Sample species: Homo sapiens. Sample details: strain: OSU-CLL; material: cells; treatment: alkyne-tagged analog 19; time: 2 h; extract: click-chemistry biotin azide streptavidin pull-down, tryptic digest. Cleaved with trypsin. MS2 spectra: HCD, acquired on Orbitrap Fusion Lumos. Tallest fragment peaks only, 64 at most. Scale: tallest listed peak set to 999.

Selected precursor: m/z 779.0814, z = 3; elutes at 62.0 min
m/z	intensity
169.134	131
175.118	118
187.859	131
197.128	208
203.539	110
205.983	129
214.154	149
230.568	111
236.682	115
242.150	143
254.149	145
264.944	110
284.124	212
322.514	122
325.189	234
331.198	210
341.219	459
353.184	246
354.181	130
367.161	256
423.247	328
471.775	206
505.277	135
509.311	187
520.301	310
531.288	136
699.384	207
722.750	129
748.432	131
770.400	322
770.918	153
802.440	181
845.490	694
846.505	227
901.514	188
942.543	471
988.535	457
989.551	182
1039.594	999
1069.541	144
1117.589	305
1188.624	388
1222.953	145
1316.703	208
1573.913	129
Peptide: GPVAVTGASTPEGTAPPPPAAPAPPK
Certainty: very likely, 90%
Next best: none
Elemental formula: C105H167N27O33
Theoretical neutral mass: 2334.2220 Da
Precursor error: +0.2 ppm
Bonds covered: 9 of 25
Species: Homo sapiens
Order not shown by the fragments: G1-V3, V5-P11, E12-A15, P19-A21, P22-A23, P24-K26
Fragment ions: y3 (341.219) | y5 (509.311) | y8 (748.432) | y9 (845.490) | y9(2+) (423.247) | y10 (942.543) | y10(2+) (471.775) | y11 (1039.594) | y11(2+) (520.301) | y15(2+) (699.384) | b3 (254.149) | b4 (325.189) | int(PV-CO) (169.134) | int(PV) (197.128) | int(PEG) (284.124) | int(PPAAPA) (505.277)